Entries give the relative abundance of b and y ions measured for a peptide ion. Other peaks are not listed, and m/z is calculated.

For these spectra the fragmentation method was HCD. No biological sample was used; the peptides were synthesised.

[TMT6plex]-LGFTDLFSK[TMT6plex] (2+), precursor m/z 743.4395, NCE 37
343.254:570 b1
376.276:350 y1
400.276:340 b2
463.308:530 y2
547.344:290 b3
610.376:380 y3
648.392:130 b4
723.460:700 y4
763.419:1000 b5
838.487:180 y5
876.503:260 b6
939.535:210 y6
1023.571:180 b7
1086.603:80 y7
1110.603:70 b8
1143.625:340 y8

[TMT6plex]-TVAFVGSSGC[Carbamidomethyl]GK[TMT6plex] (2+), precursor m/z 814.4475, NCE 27
331.218:580 b1
376.276:140 y1
430.286:730 b2
433.297:210 y2
490.755:20 y8++
501.323:830 b3
593.328:70 y3
648.392:800 b4
650.349:240 y4
737.381:310 y5
747.460:890 b5
804.482:210 b6
824.413:250 y6
881.435:1000 y7
891.514:110 b7
978.546:80 b8
980.503:390 y8
1035.567:40 b9
1127.572:290 y9
1195.598:50 b10
1198.609:320 y10
1297.677:140 y11

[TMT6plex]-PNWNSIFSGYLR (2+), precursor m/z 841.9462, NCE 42
175.119:1000 y1
288.203:110 y2
441.266:490 b2
508.288:120 y4
595.320:230 y5
627.345:260 b3
741.388:330 b4
742.388:350 y6
828.420:500 b5
855.472:130 y7
941.504:280 b6
942.504:380 y8
1056.547:160 y9
1088.573:70 b7
1175.605:90 b8
1232.626:90 b9
1242.627:130 y10

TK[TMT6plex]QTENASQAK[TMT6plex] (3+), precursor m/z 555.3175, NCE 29
288.189:50 y3++
294.189:30 b3++
331.705:140 y4++
344.713:80 b4++
367.224:30 y5++
376.276:520 y1
409.234:90 b5++
424.245:60 y6++
447.313:1000 y2
459.313:220 b2
466.256:130 b6++
501.775:600 b7++
545.291:220 b8++
575.371:560 y3
587.371:130 b3
609.320:100 b9++
644.838:110 b10++
662.403:760 y4
688.419:90 b4
733.441:180 y5
817.462:150 b5
847.484:190 y6
931.505:70 b6
976.526:40 y7
1002.542:90 b7
1089.574:50 b8

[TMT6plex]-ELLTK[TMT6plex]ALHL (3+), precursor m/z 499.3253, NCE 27
269.161:413 y2
359.213:25 b1
382.245:25 y3
453.282:12 y4
456.297:300 y6++
472.297:38 b2
522.347:150 b5++
557.865:413 b6++
585.381:25 b3
614.407:1000 b7++
682.937:25 b8++

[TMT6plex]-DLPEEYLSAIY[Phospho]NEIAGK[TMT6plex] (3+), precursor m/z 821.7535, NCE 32
376.276:310 y1
433.297:720 y2
458.281:140 b2
504.334:1000 y3
617.418:300 y4
684.377:100 b4
746.461:80 y5
813.419:590 b5
860.504:170 y6
976.482:330 b6
1089.567:320 b7
1103.534:200 y7
1176.599:150 b8
1247.636:210 b9
1360.720:120 b10

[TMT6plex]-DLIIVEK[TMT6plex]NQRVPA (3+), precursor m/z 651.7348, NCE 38
187.108:810 y2
286.176:80 y3
345.197:1000 b1
442.277:100 y4
458.281:740 b2
521.322:270 y7++
570.336:130 y5
571.365:970 b3
585.843:60 y8++
635.413:260 b7++
684.449:470 b4
691.919:170 y10++
692.434:260 b8++
748.462:160 y11++
756.464:240 b9++
783.518:170 b5
805.004:200 y12++
834.514:20 b10++
912.560:100 b6
1041.637:50 y7
1170.679:60 y8
1269.748:90 y9
1382.832:70 y10
1495.916:10 y11

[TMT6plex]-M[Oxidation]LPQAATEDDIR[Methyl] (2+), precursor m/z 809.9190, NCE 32
189.135:130 y1
302.219:1000 y2
377.206:170 b1
417.246:130 y3
490.290:150 b2
532.273:30 y4
565.278:20 y10++
661.315:10 y5
715.401:30 b4
762.363:20 y6
786.438:30 b5
833.400:30 y7
857.475:20 b6
904.437:20 y8
1032.496:10 y9
1129.548:240 y10
1202.592:20 b9
1242.632:50 y11
1317.619:100 b10
1430.703:10 b11

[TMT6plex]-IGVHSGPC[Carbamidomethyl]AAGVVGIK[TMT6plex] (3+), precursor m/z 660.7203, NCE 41
318.705:200 b4++
343.254:230 b1
362.221:130 b5++
376.276:1000 y1
390.732:340 b6++
400.276:250 b2
401.273:30 y6++
439.258:290 b7++
489.360:200 y2
499.344:570 b3
519.274:540 b8++
546.381:710 y3
554.792:330 b9++
590.311:160 b10++
618.821:180 b11++
636.403:340 b4
645.450:430 y4
723.435:150 b5
744.518:60 y5
780.457:150 b6
801.540:190 y6
819.453:30 y15++
872.577:100 y7